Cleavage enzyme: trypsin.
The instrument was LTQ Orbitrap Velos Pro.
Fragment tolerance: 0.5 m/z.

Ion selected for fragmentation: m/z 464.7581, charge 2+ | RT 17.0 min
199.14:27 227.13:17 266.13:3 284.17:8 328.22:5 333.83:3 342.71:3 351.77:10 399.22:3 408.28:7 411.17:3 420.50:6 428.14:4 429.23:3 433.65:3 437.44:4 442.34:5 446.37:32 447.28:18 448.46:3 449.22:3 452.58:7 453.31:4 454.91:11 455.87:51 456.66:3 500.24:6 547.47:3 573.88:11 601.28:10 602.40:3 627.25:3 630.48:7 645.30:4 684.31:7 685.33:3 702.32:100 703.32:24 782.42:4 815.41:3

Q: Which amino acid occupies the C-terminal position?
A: K = lysine.

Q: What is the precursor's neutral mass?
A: Taking the proton mass 1.00728 off the m/z and then multiplying by 2 gives 927.502 Da.

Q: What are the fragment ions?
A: 199.14: a(2), 227.13: b(2), 266.13: y(2)-18, 284.17: y(2), 328.22: b(3), 351.77: y(6)(2+), 399.22: y(3), 408.28: y(7)(2+), 411.17: b(4)-18, 429.23: b(4), 455.87: parent-18(2+), 500.24: y(4), 601.28: y(5), 602.40: y(5) isotope, 627.25: b(6)-18, 645.30: b(6), 684.31: y(6)-18, 702.32: y(6), 703.32: y(6) isotope, 782.42: b(7), 815.41: y(7)

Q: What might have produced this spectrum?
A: LITTTDHK, probability 99%

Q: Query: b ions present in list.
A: b2, b3, b4, b6 and b7.

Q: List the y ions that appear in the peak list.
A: y2, y3, y4, y5, y6 and y7.

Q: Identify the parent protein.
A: Probable cytochrome c oxidase subunit 1 (ctaD, P9WP71), residues 31 to 38.

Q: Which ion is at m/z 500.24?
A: The peak at m/z 500.24 is y(4): the last 4 residues (TDHK), charge 1+.